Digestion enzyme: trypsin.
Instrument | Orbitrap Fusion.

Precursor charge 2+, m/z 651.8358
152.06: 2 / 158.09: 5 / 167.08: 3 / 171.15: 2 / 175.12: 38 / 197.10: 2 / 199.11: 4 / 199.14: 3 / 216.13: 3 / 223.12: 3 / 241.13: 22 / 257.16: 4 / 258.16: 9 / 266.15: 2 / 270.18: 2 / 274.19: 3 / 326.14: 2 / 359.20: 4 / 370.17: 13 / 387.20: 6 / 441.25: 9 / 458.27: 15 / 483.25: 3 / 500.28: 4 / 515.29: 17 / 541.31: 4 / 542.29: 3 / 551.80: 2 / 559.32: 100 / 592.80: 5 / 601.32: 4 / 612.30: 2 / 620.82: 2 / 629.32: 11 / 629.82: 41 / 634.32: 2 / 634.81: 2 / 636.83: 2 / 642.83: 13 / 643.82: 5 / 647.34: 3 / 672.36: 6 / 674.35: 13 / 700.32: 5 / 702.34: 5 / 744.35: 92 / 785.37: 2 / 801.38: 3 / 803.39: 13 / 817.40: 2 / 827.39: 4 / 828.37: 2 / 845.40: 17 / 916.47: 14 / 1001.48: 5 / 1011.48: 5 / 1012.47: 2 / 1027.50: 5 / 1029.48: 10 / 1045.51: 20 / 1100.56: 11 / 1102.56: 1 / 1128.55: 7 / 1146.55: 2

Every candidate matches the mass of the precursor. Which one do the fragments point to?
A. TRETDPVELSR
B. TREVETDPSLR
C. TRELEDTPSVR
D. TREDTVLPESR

C (TRELEDTPSVR). Matched b and y ions by option: 8 for A, 8 for B, 16 for C and 8 for D.

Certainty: 99%
Assigned peaks: 158.09: y1-NH3, 175.12: y1, 199.11: internal TP, 241.13: b2-NH3, 257.16: y2-NH3, 258.16: b2, 274.19: y2, 359.20: a3, 370.17: b3-NH3, 387.20: b3, 441.25: y4-NH3, 458.27: y4, 483.25: b4-NH3, 500.28: b4, 541.31: y5-H2O, 542.29: y5-NH3, 559.32: y5, 592.80: y10-NH3 2+, 629.32: b5, 642.83: precursor-H2O 2+, 674.35: y6, 744.35: b6, 785.37: y7-H2O, 803.39: y7, 817.40: a7, 827.39: b7-H2O, 828.37: b7-NH3, 845.40: b7, 916.47: y8, 1027.50: y9-H2O, 1029.48: b9, 1045.51: y9, 1100.56: a10, 1128.55: b10